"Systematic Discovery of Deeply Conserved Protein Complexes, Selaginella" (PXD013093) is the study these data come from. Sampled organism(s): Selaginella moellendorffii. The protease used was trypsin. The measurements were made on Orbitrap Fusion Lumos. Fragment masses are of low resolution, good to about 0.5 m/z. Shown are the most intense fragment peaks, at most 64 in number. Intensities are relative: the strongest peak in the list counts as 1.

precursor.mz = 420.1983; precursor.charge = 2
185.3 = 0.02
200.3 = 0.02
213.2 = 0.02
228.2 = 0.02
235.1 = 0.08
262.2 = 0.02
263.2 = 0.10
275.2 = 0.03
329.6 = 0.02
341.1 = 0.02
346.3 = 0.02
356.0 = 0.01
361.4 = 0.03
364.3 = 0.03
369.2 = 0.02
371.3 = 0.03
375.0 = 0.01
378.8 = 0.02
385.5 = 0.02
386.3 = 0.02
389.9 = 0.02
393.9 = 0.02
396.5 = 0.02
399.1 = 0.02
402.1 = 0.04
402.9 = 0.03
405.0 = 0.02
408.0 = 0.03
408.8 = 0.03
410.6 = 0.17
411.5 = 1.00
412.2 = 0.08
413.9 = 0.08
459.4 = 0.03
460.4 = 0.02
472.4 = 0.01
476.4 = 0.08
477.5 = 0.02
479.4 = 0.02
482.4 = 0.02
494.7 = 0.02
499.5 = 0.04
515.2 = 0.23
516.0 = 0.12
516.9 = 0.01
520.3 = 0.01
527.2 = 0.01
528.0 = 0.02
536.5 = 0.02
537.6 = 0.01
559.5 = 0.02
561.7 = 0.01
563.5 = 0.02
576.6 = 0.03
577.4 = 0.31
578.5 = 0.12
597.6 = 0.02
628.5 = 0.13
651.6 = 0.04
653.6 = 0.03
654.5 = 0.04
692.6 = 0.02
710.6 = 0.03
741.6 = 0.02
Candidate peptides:
1. DFTDVSR, likely, 80%
2. something else, long shot, 20%
Precursor neutral mass: 838.382 Da
Fragment assignments: 235.1: a2 | 263.2: b2 | 361.4: y3 | 364.3: b3 | 411.5: p-H2O²⁺ | 459.4: y4-NH3 | 476.4: y4 | 477.5: y4+i | 577.4: y5